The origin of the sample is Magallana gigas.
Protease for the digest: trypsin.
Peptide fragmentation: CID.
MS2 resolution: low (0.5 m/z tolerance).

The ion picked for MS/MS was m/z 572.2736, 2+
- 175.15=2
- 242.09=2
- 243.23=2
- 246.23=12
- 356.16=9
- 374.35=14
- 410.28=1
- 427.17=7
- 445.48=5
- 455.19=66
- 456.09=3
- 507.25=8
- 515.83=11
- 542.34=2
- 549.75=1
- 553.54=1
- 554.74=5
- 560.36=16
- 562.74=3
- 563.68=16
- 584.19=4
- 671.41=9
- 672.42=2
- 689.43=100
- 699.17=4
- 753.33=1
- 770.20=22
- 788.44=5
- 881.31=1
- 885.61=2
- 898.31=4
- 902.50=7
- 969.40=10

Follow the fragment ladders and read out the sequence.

The precursor has m/z 572.2736 and charge 2+, which gives a neutral mass of 1142.533 Da.

y-ion ladder, read starting at the C-terminus, from H2O plus a proton (19.018):
y1 175.15: +156.13 = R
y2 246.23: +71.08 = A
y3 374.35: +128.12 = K/Q
y4 445.48: +71.13 = A
y5 560.36: +114.88 = D
y6 689.43: +129.07 = E
y7 788.44: +99.01 = V
y8 902.50: +114.06 = N
From the last y ion to the whole peptide (MH+): 241.04 = a gap that may be K/Q + L/I (this step gives no order)

The b series goes from the N-terminus, and its starting value is a proton (1.007):
b2 242.09: +241.08 = a gap that may be K/Q + L/I (this step gives no order)
b3 356.16: +114.07 = N
b4 455.19: +99.03 = V
b5 584.19: +129.00 = E
b6 699.17: +114.98 = D
b7 770.20: +71.03 = A
b8 898.31: +128.11 = K/Q
b9 969.40: +71.09 = A
MH+ - H2O - last b ion: 156.13 = R

That gives [gap 241.08]NVEDA(K/Q)AR; these steps do not settle the rest.

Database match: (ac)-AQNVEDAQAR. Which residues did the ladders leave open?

The gap of 241.08 is (ac)-AQ, calculated 241.106.
The peptide's calculated mass is 1142.532 Da.

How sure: almost certain
Labelled peaks: {"y(1)": 175.15, "y(2)": 246.23, "y(3)": 374.35, "y(4)": 445.48, "y(5)": 560.36, "y(6)": 689.43, "y(7)": 788.44, "y(8)": 902.50, "y(9) 2+": 515.83, "b(2)": 242.09, "b(3)": 356.16, "b(4)": 455.19, "b(5)": 584.19, "b(6)": 699.17, "b(7)": 770.20, "b(8)": 898.31, "b(9)": 969.40, "y(8)-NH3": 885.61, "b(7)-NH3": 753.33, "y(6)-H2O or a(6)": 671.41, "b(4) 13C": 456.09}